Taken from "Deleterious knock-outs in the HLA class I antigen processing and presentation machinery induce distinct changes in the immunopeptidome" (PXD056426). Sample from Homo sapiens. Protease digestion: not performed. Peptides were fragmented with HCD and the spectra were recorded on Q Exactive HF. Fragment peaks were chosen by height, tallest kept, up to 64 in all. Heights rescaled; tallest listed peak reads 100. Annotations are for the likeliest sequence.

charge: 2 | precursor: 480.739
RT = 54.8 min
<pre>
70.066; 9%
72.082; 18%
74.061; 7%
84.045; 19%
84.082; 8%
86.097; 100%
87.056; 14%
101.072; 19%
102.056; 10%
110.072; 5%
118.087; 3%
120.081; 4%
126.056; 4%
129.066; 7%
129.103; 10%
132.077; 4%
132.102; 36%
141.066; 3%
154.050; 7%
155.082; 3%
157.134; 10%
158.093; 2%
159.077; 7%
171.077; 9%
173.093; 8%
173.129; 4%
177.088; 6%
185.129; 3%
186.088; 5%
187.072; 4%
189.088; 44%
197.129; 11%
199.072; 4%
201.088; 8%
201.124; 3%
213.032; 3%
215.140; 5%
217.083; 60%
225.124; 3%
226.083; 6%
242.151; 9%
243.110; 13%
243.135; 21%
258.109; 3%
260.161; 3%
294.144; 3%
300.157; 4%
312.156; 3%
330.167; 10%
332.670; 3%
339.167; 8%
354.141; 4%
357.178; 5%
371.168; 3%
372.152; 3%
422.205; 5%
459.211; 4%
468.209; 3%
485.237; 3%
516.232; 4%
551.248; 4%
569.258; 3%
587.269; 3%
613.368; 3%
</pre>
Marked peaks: 132.102 (y1 +L) | 260.161 (y2 +Q) | 217.083 (b2 +SE) | 330.167 (b3 +I) | 459.211 (b4 +E) | 516.232 (b5 +G) | 587.269 (b6 +A) | 242.151 (y2-H2O) | 243.135 (y2-NH3) | 357.178 (y3-NH3) | 485.237 (y5-NH3) | 199.072 (b2-H2O) | 312.156 (b3-H2O) | 569.258 (b6-H2O) | 189.088 (a2) | 129.066 (GA internal) | 158.093 (AN-CO internal) | 159.077 (EG-CO internal) | 186.088 (AN internal) | 187.072 (EG internal) | 243.110 (NQ internal) | 258.109 (EGA internal) | 300.157 (IEG internal) | 371.168 (GANQ internal) | 372.152 (EGAN internal) | 84.045 (imm E-H2O) | 86.097 (imm L/I) | 87.056 (imm N) | 101.072 (imm Q) | 102.056 (imm E)
Shortlist:
1. SEIEGANQL (near certain)
Mods: none | Chemical formula: C39H65N11O17 | Calculated monoisotopic mass: 959.4560 Da | Matched intensity: 68% | Backbone bonds with an ion: 7 of 8 | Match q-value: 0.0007 | From protein: Magnesium-dependent phosphatase 1 (MDP1, Q86V88) | Location: 72-80 | Organism: Homo sapiens